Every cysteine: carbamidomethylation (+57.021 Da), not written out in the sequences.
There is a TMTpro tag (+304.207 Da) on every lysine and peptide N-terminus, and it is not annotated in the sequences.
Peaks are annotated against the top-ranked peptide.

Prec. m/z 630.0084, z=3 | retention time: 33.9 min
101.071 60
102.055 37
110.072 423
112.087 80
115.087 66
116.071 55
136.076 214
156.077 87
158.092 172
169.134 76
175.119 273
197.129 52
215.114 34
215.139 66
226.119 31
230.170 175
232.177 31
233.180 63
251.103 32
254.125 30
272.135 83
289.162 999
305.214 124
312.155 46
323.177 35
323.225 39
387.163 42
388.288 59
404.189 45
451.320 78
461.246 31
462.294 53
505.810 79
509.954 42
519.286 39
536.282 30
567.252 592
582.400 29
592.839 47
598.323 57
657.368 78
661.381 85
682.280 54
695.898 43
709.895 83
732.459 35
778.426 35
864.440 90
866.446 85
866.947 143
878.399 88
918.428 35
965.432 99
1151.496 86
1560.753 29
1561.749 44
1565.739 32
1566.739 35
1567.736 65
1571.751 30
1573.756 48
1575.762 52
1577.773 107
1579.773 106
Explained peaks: 175.12 -> y1 +R, 289.16 -> y3 +GG, 404.19 -> y4 +D, 567.25 -> y5 +Y, 682.28 -> y6 +D, 878.40 -> y8 +PV, 965.43 -> y9 +S, 1151.50 -> y11 +GE, 462.29 -> b3 2+ +KGE, 505.81 -> b4 2+ +S, 661.38 -> b7 2+ +PVD, 158.09 -> y1-NH3, 215.11 -> y2-NH3, 272.14 -> y3-NH3, 387.16 -> y4-NH3, 169.13 -> int. PV-CO, 197.13 -> int. PV, 312.16 -> int. PVD, 102.06 -> Imm-E, 112.09 -> Imm-R-NH3, 136.08 -> Imm-Y, 305.21 -> tag ion
Peptide candidates:
1. KGESPVDYDGGR (high)
Share of listed intensity explained: 55% | Bond coverage: 8 of 11 | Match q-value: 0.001 | Residues the ladder does not order: G2-E3, P5-V6

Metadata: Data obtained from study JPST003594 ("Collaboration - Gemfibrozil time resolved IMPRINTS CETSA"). Sample species: Homo sapiens. The sample: strain: PC3; fraction: 8. Digestion of the proteins employed trypsin. Fragmentation by HCD; spectra measured on Q Exactive.